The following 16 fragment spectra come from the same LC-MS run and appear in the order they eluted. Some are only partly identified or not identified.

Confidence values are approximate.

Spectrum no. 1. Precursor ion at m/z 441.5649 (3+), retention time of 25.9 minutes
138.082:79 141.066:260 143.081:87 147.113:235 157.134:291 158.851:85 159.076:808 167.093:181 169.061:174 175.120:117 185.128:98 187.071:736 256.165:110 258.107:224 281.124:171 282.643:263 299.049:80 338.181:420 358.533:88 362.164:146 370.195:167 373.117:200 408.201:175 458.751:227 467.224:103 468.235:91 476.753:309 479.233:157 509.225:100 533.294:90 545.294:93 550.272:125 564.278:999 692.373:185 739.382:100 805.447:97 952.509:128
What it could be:
1. DAAIAAAH(cam)AAAGQK 0.40
Explained peaks: y1 147.11, a2 159.08, b2-H2O 169.06, b2 187.07, int AAI 256.17, b3 258.11, y7^2 370.20, int AAAH(cam) 408.20, y10-NH3^2 468.24, y10^2 476.75, y11^2 533.29, y6 545.29, y7 739.38, y10 952.51

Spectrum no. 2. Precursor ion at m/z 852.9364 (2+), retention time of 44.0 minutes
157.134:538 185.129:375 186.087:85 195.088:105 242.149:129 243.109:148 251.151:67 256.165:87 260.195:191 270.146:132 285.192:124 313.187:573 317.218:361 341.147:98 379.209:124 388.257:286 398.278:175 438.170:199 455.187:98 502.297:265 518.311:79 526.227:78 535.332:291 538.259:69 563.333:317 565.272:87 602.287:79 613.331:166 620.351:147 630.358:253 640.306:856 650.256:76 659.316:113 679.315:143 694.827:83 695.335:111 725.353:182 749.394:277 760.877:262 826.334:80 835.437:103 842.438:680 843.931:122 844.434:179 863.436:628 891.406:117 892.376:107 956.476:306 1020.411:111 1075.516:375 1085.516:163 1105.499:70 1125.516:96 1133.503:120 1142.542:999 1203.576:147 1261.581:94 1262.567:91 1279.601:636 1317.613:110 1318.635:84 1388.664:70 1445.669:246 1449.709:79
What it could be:
1. AIAGLHGENPDQNAGIK 0.99
Calculated monoisotopic mass: 1703.8591 Da | Precursor mass error: -0.5 ppm | Intensity explained: 90% | Backbone bonds with an ion: 13 of 16
Explained peaks: a2 157.13, b2 185.13, int NA 186.09, int HG 195.09, int IAG 242.15, int QN 243.11, int LH 251.15, b3 256.17, y2 260.20, a4 285.19, b4 313.19, y3 317.22, int ENP 341.15, int AGLH 379.21, y4 388.26, int HGEN 438.17, int NPDQ 455.19, y5 502.30, int PDQNA 526.23, a6 535.33, b11^2 538.26, b6 563.33, b12^2 602.29, y6-NH3 613.33, b7 620.35, y6 630.36, y12^2 640.31, b13^2 659.32, b14^2 694.83, b14^2+i 695.34, y14^2 725.35, b8 749.39, y15^2 760.88, a9 835.44, y8 842.44, p-H2O^2 843.93, p-NH3^2 844.43, b9 863.44, y9 956.48, b11 1075.52, y10 1085.52, y11-NH3 1125.52, y11 1142.54, b12 1203.58, y12-H2O 1261.58, y12-NH3 1262.57, y12 1279.60, b13 1317.61, b14 1388.66, b15 1445.67, y14 1449.71

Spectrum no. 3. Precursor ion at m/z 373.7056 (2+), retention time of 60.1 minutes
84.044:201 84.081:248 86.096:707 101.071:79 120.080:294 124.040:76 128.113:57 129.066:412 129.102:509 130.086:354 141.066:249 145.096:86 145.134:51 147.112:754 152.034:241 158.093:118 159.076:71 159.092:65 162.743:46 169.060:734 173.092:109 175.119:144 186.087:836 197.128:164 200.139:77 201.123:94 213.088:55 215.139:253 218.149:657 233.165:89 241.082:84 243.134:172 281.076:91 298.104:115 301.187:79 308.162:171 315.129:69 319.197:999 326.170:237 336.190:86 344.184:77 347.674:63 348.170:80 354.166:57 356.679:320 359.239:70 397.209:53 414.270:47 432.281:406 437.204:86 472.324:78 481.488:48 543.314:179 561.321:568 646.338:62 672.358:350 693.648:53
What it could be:
1. GQEITAK 0.99
Calculated monoisotopic mass: 745.3970 Da | Precursor mass error: -0.5 ppm | Intensity explained: 72% | Backbone bonds with an ion: 5 of 6
Explained peaks: Imm-E-H2O 84.04, Imm-K-NH3 84.08, Imm-L/I 86.10, Imm-Q 101.07, y1-H2O 129.10, y1-NH3 130.09, int TA-CO 145.10, y1 147.11, a2 158.09, b2-NH3 169.06, int TA 173.09, b2 186.09, int IT-H2O 197.13, y2-H2O 200.14, y2-NH3 201.12, int IT 215.14, y2 218.15, int EI 243.13, b3-NH3 298.10, y3-H2O 301.19, b3 315.13, y3 319.20, y6-H2O^2 336.19, y4-H2O 414.27, y4 432.28, y5-H2O 543.31, y5 561.32, y6-NH3 672.36

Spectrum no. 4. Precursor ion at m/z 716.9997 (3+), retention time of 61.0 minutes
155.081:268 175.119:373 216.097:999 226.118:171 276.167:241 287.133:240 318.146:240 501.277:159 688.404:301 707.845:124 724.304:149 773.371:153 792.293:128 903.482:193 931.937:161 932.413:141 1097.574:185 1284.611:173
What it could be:
1. TNAPGYMMAN(deam)GHTNPTTTLR 0.85
Calculated monoisotopic mass: 2147.9728 Da | Precursor mass error: +2.1 ppm | Intensity explained: 77% | Backbone bonds with an ion: 8 of 19
Explained peaks: int PG 155.08, y1 175.12, b2 216.10, int APG 226.12, b3 287.13, int PGY 318.15, y6 688.40, y13^2 707.85, y14^2 773.37, y8 903.48, y17^2 931.94, y10 1097.57

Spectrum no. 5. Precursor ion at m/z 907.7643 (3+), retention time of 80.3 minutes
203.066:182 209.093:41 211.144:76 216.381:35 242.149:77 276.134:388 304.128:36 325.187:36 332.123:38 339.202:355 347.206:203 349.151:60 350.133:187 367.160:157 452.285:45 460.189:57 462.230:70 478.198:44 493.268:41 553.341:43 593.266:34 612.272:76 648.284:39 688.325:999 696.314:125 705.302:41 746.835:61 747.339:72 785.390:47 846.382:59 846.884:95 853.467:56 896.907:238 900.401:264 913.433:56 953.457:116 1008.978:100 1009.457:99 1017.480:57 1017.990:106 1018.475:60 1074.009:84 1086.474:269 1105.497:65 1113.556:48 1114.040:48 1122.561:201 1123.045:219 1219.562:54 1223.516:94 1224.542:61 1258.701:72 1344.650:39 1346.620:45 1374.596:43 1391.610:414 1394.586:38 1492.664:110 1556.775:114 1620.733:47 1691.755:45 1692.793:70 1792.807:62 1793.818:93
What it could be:
1. SDFQPIQLTAQTPAHGEPDPEDTAR 0.99
Calculated monoisotopic mass: 2720.2678 Da | Precursor mass error: +1.2 ppm | Intensity explained: 77% | Backbone bonds with an ion: 17 of 24
Explained peaks: b2 203.07, int PI 211.14, int IQ 242.15, int FQ 276.13, b3-H2O 332.12, int QPI 339.20, y3 347.21, b3 350.13, int PIQL 452.29, b4-H2O 460.19, y4 462.23, b4 478.20, y11^2 612.27, b6 688.33, y13^2 696.31, y14^2 746.84, y14^2+i 747.34, y16^2 846.38, y16^2+i 846.88, y17^2 896.91, y8 900.40, y18^2 953.46, b19-NH3^2 1008.98, b19^2 1017.48, b19^2+i 1017.99, y20^2 1074.01, y10 1086.47, y21-H2O^2 1113.56, y21-NH3^2 1114.04, y21^2 1122.56, y11 1223.52, y13-NH3 1374.60, y13 1391.61, y14 1492.66, y15 1620.73, y16 1691.76, y17 1792.81, y17+i 1793.82

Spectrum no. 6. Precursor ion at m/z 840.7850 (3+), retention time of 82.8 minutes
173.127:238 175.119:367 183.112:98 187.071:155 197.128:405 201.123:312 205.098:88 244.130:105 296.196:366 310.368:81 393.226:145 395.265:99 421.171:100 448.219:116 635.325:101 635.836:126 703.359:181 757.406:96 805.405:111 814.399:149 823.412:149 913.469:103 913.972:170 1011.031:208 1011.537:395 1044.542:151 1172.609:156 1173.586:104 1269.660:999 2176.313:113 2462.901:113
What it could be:
1. ISLGQPVVVDN(deam)KPGAGGNIGAETVAR 0.85
Calculated monoisotopic mass: 2519.3344 Da | Precursor mass error: -0.5 ppm | Intensity explained: 74% | Backbone bonds with an ion: 9 of 25
Explained peaks: a2 173.13, y1 175.12, b2-H2O 183.11, int PV 197.13, b2 201.12, int N(deam)K 244.13, b3-H2O 296.20, int PVVV 395.27, y14^2 635.33, y7 703.36, y17-H2O^2 805.41, y17^2 814.40, y19^2 913.47, y19^2+i 913.97, y21^2 1011.54, y11 1044.54, y13 1172.61, y14 1269.66

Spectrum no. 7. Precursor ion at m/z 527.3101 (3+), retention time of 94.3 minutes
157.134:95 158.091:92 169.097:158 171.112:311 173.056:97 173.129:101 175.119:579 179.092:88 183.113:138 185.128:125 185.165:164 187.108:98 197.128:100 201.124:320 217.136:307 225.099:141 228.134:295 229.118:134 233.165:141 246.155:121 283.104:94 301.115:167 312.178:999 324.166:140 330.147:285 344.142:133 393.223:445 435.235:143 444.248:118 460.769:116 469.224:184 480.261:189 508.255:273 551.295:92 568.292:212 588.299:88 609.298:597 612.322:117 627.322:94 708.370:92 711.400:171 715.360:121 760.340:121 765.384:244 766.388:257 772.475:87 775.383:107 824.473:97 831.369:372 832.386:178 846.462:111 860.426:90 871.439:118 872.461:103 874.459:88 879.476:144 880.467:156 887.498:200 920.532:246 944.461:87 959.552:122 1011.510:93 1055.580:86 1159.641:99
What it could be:
1. LNLLAPAN(deam)GDKLIAR 0.60
Explained peaks: y1-NH3 158.09, y1 175.12, b2 228.13, y2 246.16, y8^2 444.25, y7 772.48, y8 887.50, y10 1055.58

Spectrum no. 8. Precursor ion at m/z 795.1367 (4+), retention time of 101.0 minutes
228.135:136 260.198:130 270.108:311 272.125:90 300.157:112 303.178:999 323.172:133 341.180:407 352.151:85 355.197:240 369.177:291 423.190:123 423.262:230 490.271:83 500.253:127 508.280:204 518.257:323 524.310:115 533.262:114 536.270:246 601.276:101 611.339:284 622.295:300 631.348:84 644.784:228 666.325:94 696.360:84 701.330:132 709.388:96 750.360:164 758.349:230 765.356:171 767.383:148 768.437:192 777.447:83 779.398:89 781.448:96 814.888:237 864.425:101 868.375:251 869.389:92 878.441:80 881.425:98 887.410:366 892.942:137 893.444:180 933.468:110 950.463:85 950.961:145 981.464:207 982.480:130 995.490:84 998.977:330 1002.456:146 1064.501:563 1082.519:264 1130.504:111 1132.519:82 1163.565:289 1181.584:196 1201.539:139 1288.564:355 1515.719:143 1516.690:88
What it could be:
1. DAIESTHNLTVPN(deam)GVLNLSAQDHQGFDQR 0.90
Calculated monoisotopic mass: 3176.5123 Da | Precursor mass error: +1.7 ppm | Intensity explained: 62% | Backbone bonds with an ion: 19 of 28
Explained peaks: int NL 228.14, int PN(deam)G 270.11, int N(deam)GV 272.13, b3 300.16, y2 303.18, int VPN(deam)G 369.18, y10^2 601.28, y5 622.30, y11^2 644.78, y18^3 666.33, y12^2 701.33, y6 750.36, y13^2 758.35, y14^2 814.89, y15^2 864.43, b8 868.38, y7-H2O 869.39, y7 887.41, y16^2 892.94, y16^2+i 893.44, y17^2 950.46, y17^2+i 950.96, b9 981.46, y18^2 998.98, y8 1002.46, b10-H2O 1064.50, b10 1082.52, y9 1130.50, b11-H2O 1163.57, b11 1181.58, y10 1201.54, y11 1288.56, y13 1515.72

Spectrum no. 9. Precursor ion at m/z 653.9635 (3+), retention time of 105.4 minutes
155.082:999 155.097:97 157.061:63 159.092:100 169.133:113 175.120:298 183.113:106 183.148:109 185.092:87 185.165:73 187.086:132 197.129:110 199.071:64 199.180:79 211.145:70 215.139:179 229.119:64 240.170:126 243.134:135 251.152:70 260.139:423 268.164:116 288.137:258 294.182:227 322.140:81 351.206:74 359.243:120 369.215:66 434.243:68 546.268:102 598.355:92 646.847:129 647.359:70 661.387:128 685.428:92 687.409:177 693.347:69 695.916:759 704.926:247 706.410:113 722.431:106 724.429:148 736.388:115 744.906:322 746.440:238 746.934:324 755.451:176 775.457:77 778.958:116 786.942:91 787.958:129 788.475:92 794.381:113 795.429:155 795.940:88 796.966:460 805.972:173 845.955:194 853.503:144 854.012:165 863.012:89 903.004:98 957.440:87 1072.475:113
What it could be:
1. TWLESN(deam)GVDYTFHDFK 0.80
Explained peaks: Imm-W 159.09, a2 260.14, b2 288.14, y2 294.18, y4 546.27, y5 693.35, y6 794.38, y7 957.44, y8 1072.48

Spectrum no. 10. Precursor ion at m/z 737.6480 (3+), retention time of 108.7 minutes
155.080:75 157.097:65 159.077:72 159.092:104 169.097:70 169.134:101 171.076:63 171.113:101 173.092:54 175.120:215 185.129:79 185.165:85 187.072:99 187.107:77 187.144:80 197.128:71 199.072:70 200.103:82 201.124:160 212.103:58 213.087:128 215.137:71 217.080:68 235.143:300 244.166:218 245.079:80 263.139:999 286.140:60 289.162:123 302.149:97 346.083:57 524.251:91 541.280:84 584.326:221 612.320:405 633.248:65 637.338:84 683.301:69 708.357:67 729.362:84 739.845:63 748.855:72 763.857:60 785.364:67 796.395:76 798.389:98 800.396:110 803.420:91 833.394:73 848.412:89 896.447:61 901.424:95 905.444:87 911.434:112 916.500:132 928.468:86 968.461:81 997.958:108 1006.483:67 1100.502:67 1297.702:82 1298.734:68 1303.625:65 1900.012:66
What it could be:
1. RQQQAPSN(deam)GFEDMDDDIPF 0.75
Explained peaks: y2 263.14, b4-NH3 524.25, b4 541.28, a5 584.33, b5 612.32, int PSN(deam)GFE 633.25, b7 796.40, b8 911.43, b9 968.46

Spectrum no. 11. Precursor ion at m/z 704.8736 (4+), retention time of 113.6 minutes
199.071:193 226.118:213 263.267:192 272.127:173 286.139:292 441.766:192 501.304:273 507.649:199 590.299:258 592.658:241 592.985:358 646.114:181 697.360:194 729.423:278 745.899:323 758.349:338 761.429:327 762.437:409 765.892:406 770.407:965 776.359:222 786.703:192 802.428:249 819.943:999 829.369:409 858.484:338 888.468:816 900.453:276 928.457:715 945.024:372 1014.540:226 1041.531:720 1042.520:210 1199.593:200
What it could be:
1. RPYPEDAVIHVLARPEEDLGEALAR 0.90
Calculated monoisotopic mass: 2815.4617 Da | Precursor mass error: +1.3 ppm | Intensity explained: 55% | Backbone bonds with an ion: 8 of 24
Explained peaks: int DAV 286.14, y16^3 592.66, y7 729.42, b6 758.35, y14^2 770.41, y15^2 819.94, b7 829.37, y16^2 888.47, a8 900.45, b8 928.46, y17^2 945.02, b9 1041.53, y11 1199.59

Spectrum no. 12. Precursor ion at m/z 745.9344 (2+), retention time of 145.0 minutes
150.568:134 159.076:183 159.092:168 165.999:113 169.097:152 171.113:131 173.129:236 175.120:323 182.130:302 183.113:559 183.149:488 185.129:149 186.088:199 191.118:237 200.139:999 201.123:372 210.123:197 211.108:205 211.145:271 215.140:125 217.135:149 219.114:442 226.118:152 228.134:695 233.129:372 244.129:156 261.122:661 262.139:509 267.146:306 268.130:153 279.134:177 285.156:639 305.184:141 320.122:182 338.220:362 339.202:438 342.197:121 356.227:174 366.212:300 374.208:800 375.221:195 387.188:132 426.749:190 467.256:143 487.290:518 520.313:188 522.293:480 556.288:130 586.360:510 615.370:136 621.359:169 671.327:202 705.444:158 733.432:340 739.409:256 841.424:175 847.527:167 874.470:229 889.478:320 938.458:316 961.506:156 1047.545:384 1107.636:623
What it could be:
1. QVGVPYIIVFLN(deam)K 0.99
Calculated monoisotopic mass: 1489.8545 Da | Precursor mass error: -0.1 ppm | Intensity explained: 44% | Backbone bonds with an ion: 8 of 12
Explained peaks: a2 200.14, b2-H2O 210.12, b2-NH3 211.11, b2 228.13, y2-H2O 244.13, y2 262.14, b3-H2O 267.15, b3-NH3 268.13, b3 285.16, b4-H2O 366.21, int PYI 374.21, y3 375.22, int PYII 487.29, y4 522.29, int PYIIV 586.36, y5 621.36, int PYIIVF 733.43, b7-H2O 739.41, y7 847.53, y9 1107.64

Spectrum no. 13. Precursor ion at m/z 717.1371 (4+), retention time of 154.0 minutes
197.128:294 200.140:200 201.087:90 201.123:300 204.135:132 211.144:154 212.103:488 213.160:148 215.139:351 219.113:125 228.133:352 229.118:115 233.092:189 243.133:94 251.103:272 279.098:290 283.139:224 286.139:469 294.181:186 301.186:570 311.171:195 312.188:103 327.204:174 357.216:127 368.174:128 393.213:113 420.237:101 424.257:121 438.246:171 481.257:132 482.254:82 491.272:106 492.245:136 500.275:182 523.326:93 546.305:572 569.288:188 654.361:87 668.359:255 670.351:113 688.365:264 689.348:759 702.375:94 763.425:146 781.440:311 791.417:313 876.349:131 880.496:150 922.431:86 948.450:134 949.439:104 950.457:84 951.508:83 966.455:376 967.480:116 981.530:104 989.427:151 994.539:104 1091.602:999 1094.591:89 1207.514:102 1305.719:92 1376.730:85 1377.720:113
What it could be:
1. YDPVKDFTPITLVADVPNVLVMHPGK 0.99
Calculated monoisotopic mass: 2864.5146 Da | Precursor mass error: +1.6 ppm | Intensity explained: 50% | Backbone bonds with an ion: 12 of 25
Explained peaks: y2 204.14, a2 251.10, b2 279.10, int VAD 286.14, y3 301.19, int VPN 311.17, int NVL 327.20, int VMH 368.17, y4-H2O 420.24, int PNVL 424.26, y4 438.25, int LVMH 481.26, int KDFT 492.25, int PNVLV 523.33, y10^2 546.31, y5 569.29, int PNVLVM 654.36, y6 668.36, int PVKDFT 688.37, y7 781.44, y8 880.50, b8-H2O 948.45, b8-NH3 949.44, b8 966.46, y9 994.54, y10 1091.60, y13 1376.73

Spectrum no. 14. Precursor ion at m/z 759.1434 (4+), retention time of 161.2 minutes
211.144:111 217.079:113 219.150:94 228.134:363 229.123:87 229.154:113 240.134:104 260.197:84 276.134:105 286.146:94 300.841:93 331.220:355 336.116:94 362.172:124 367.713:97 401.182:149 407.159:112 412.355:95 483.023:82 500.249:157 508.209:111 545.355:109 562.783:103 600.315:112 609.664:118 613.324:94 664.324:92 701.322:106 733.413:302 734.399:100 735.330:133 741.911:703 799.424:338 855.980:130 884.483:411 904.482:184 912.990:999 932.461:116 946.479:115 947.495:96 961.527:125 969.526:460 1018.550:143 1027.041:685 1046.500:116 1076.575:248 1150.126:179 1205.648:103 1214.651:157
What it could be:
1. NITDYGAFVDLGGIDGLLHITDLAW(diox)RR 0.80
Explained peaks: b2 228.13, int GAF 276.13, y2 331.22, int DYG 336.12, int FVD 362.17, int DYGA 407.16, y9^2 600.32, y5 733.41, b7 735.33, y12^2 741.91, y13^2 799.42, y14^2 855.98, y15^2 884.48, y16-NH3^2 904.48, y16^2 912.99, y7-NH3 932.46, y17^2 969.53, y18^2 1027.04, y19^2 1076.58, y20^2 1150.13

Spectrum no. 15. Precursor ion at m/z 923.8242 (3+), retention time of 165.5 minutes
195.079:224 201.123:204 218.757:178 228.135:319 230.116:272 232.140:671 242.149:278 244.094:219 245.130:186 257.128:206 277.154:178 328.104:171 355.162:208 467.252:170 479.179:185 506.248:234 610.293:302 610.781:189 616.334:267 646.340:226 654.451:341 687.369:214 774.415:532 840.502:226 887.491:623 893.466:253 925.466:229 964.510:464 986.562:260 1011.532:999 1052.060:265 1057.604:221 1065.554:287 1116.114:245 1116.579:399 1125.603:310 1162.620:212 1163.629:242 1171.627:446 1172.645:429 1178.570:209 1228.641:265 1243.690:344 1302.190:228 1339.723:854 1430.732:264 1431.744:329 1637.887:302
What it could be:
1. APEQLETWLQVLPANAVLSAGVIDGR, carrying a sodium ion in place of a proton (+21.982 Da) at an undetermined site 0.40
Explained peaks: int AGV 228.14, y2 232.14, int PEQ 355.16, y6 616.33, y7 687.37, y8 774.42, y9 887.49, y10 986.56, y11 1057.60, y21^2 1116.11, y22-H2O^2 1163.63, y12 1171.63, y22^2 1172.65, y14 1339.72, b12 1430.73, b12+i 1431.74

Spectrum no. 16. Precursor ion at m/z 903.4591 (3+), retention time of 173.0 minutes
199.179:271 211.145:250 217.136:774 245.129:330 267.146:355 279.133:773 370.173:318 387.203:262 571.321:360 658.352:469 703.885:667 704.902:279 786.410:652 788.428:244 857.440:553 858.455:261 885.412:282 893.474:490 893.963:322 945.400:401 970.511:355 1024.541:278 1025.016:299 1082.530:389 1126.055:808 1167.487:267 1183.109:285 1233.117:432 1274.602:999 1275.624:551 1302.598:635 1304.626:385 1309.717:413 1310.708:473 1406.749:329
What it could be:
1. MLTLSDFDFPLPPELIAQSALPDR with a sodium ion in place of a proton (+21.982 Da) (unlocalised) 0.40
Explained peaks: int PL 211.15, a2 217.14, b2 245.13, y3-NH3 370.17, y3 387.20, y5 571.32, y6 658.35, y13^2 703.89, y7 786.41, y8 857.44, b8 945.40, y18^2 1024.54, a11 1274.60, b11 1302.60, y12 1309.72, y13 1406.75

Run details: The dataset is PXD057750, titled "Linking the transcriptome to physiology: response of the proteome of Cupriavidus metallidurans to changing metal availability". The biological material was derived from Cupriavidus metallidurans CH34. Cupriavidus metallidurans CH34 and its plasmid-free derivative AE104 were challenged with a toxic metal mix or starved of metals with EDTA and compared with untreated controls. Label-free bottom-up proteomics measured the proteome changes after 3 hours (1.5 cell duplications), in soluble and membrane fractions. Experimental condition: medium: Tris-buffered mineral salt medium with sodium gluconate. Proteins were digested with trypsin. Acquisition: HCD on Orbitrap Exploris 480.